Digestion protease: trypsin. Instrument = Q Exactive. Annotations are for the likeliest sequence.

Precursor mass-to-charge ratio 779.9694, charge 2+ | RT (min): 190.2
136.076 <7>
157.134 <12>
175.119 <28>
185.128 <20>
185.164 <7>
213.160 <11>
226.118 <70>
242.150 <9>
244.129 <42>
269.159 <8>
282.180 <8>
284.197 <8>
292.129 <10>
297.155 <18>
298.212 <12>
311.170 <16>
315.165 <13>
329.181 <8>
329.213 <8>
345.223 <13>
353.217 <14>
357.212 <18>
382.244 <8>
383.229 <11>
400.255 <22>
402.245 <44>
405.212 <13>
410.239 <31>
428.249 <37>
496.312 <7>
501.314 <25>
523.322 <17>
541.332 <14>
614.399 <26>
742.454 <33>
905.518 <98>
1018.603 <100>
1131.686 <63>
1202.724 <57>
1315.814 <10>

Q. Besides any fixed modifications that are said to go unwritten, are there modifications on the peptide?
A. The answer is no.

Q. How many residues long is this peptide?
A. It has 15 residues.

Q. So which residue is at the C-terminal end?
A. R = arginine.

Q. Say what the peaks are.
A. 175.119 y1 +R | 345.223 y3 +GI | 402.245 y4 +G | 501.314 y5 +V | 614.399 y6 +L | 742.454 y7 +Q | 905.518 y8 +Y | 1018.603 y9 +I | 1131.686 y10 +I | 1202.724 y11 +A | 1315.814 y12 +L | 244.129 b3 +GSV | 357.212 b4 +L | 428.249 b5 +A | 541.332 b6 +I | 226.118 b3-H2O | 410.239 b5-H2O | 523.322 b6-H2O | 400.255 a5 | 157.134 internal LA-CO | 185.128 internal LA | 185.164 internal VL-CO | 213.160 internal VL | 242.150 internal QL | 284.197 internal VLA | 292.129 internal YQ | 298.212 internal LAI | 405.212 internal IYQ | 136.076 imm. Y

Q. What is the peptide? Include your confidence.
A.
* GSVLAIIYQLVGGIR, probability 0.99

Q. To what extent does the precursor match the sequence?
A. The error is 0.0 ppm relative to the theoretical m/z of 779.9694.

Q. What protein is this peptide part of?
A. Inosine-5'-monophosphate dehydrogenase (guaB, A0ABR4REA7), residues 424 to 438.